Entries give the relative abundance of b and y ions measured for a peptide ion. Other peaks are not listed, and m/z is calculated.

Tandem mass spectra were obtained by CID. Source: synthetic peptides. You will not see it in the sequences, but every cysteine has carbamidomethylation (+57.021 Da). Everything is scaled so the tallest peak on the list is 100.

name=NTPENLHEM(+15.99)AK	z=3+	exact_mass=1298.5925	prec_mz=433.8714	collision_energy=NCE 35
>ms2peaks
147.113[1] = y1 / 183.096[1] = y3++ /
216.098[18] = b2 / 218.150[1] = y2 /
313.151[1] = b3 / 316.147[1] = y5++ /
365.185[1] = y3 / 372.689[1] = y6++ /
403.693[1] = b7++ / 442.193[1] = b4 /
494.228[3] = y4 / 494.232[3] = y8++ /
542.758[100] = y9++ / 577.251[1] = b10++ /
593.282[3] = y10++ / 631.287[1] = y5 /
806.379[1] = b7 / 858.414[1] = y7 /
935.422[1] = b8 / 987.456[1] = y8

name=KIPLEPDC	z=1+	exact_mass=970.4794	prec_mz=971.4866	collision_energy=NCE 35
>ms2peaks
294.075[3] = y2 / 339.239[1] = b3 /
391.128[30] = y3 / 452.323[1] = b4 /
520.171[3] = y4 / 581.366[24] = b5 /
633.255[1] = y5 / 678.419[1] = b6 /
730.308[100] = y6 / 793.445[22] = b7 /
843.392[12] = y7

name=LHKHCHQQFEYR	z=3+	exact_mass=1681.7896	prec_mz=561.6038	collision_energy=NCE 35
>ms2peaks
175.119[2] = y1 / 190.126[2] = b3++ /
234.116[10] = y3++ / 251.150[40] = b2 /
338.182[43] = y2 / 371.680[1] = y5++ /
379.245[12] = b3 / 407.200[6] = b6++ /
435.709[2] = y6++ / 467.225[3] = y3 /
471.230[11] = b7++ / 504.238[21] = y7++ /
516.304[4] = b4 / 535.259[12] = b8++ /
584.254[14] = y8++ / 608.793[2] = b9++ /
614.293[12] = y4 / 652.783[65] = y9++ /
673.315[47] = b10++ / 676.335[4] = b5 /
716.831[100] = y10++ / 742.352[12] = y5 /
754.846[4] = b11++ / 785.360[2] = y11++ /
813.394[6] = b6 / 870.410[8] = y6 /
941.452[1] = b7 / 1007.469[4] = y7 /
1167.500[1] = y8

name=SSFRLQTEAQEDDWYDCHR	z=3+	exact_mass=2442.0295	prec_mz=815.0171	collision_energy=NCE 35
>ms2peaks
236.608[2] = y3++ / 294.121[3] = y4++ /
296.166[4] = b5++ / 312.178[8] = y2 /
322.140[4] = b3 / 360.195[4] = b6++ /
375.653[3] = y5++ / 410.719[4] = b7++ /
468.693[34] = y6++ / 472.209[43] = y3 /
475.241[2] = b8++ / 478.241[11] = b4 /
510.759[5] = b9++ / 526.206[20] = y7++ /
583.720[13] = y8++ / 587.235[70] = y4 /
591.325[9] = b5 / 639.310[15] = b11++ /
712.270[15] = y10++ / 719.383[41] = b6 /
747.789[14] = y11++ / 750.299[100] = y5 /
754.337[11] = b13++ / 820.431[8] = b7 /
847.376[12] = b14++ / 862.834[7] = y13++ /
936.378[34] = y6 / 949.474[36] = b8 /
983.405[6] = y15++ / 1020.511[43] = b9 /
1051.405[30] = y7 / 1134.966[7] = b18++ /
1134.990[7] = y17++ / 1148.569[27] = b10 /
1166.432[33] = y8 / 1178.506[2] = y18++ /
1277.612[16] = b11 / 1295.475[23] = y9 /
1392.639[15] = b12 / 1423.533[2] = y10 /
1494.570[5] = y11 / 1507.666[25] = b13 /
1693.745[3] = b14 / 1724.661[1] = y13 /
1856.809[1] = b15

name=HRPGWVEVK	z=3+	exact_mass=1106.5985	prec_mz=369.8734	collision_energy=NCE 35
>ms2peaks
147.113[8] = y1 / 188.116[1] = y3++ /
196.114[1] = b3++ / 224.624[1] = b4++ /
237.650[1] = y4++ / 246.181[39] = y2 /
294.167[11] = b2 / 317.664[6] = b5++ /
330.689[1] = y5++ / 359.200[1] = y6++ /
375.224[1] = y3 / 407.727[3] = y7++ /
431.720[100] = b7++ / 448.242[1] = b4 /
474.292[2] = y4 / 481.254[20] = b8++ /
485.777[3] = y8++ / 634.321[3] = b5 /
660.372[1] = y5 / 717.393[1] = y6 /
733.389[3] = b6 / 814.446[1] = y7 /
862.432[3] = b7

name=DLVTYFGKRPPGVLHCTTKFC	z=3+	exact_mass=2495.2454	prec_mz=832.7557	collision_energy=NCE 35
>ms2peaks
229.118[1] = b2 / 278.133[1] = y4++ /
326.117[9] = y2 / 328.187[5] = b3 /
408.673[1] = y6++ / 429.234[5] = b4 /
454.212[3] = y3 / 477.202[4] = y7++ /
540.795[2] = b9++ / 555.260[3] = y4 /
583.278[1] = y9++ / 589.322[1] = b10++ /
592.298[3] = b5 / 656.307[5] = y5 /
660.315[2] = y11++ / 666.359[2] = b12++ /
708.842[21] = y12++ / 715.893[3] = b13++ /
739.366[5] = b6 / 772.435[6] = b14++ /
786.892[18] = y13++ / 796.388[9] = b7 /
816.338[15] = y6 / 840.965[9] = b15++ /
850.940[4] = y14++ / 879.451[41] = y15++ /
920.980[4] = b16++ / 924.483[3] = b8 /
952.985[64] = y16++ / 953.397[64] = y7 /
971.504[4] = b17++ / 1022.028[5] = b18++ /
1034.516[37] = y17++ / 1066.481[4] = y8 /
1080.584[11] = b9 / 1086.075[100] = b19++ /
1159.609[11] = b20++ / 1165.549[1] = y9 /
1177.636[1] = b10 / 1222.571[1] = y10 /
1274.689[1] = b11 / 1319.624[1] = y11 /
1331.711[1] = b12 / 1416.676[4] = y12 /
1430.779[1] = b13 / 1543.863[1] = b14 /
1572.777[1] = y13 / 1680.922[1] = b15 /
1700.872[1] = y14

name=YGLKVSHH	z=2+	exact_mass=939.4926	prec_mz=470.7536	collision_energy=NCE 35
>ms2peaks
156.077[36] = y1 / 221.092[8] = b2 /
240.122[1] = y4++ / 281.173[1] = b5++ /
293.136[2] = y2 / 304.169[2] = y5++ /
334.176[4] = b3 / 360.711[13] = y6++ /
380.168[15] = y3 / 389.222[19] = y7++ /
393.219[3] = b7++ / 462.271[28] = b4 /
479.236[16] = y4 / 561.340[11] = b5 /
607.331[22] = y5 / 648.372[6] = b6 /
720.415[4] = y6 / 777.437[3] = y7 /
785.430[100] = b7

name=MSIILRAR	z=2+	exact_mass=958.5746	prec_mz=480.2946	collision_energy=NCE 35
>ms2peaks
175.119[60] = y1 / 219.080[37] = b2 /
246.156[37] = y2 / 258.174[7] = y4++ /
314.716[50] = y5++ / 332.164[47] = b3 /
371.258[88] = y6++ / 402.257[28] = y3 /
414.774[100] = y7++ / 445.248[23] = b4 /
515.341[71] = y4 / 558.332[5] = b5 /
628.425[72] = y5 / 714.433[52] = b6 /
741.509[18] = y6 / 785.470[89] = b7 /
828.541[18] = y7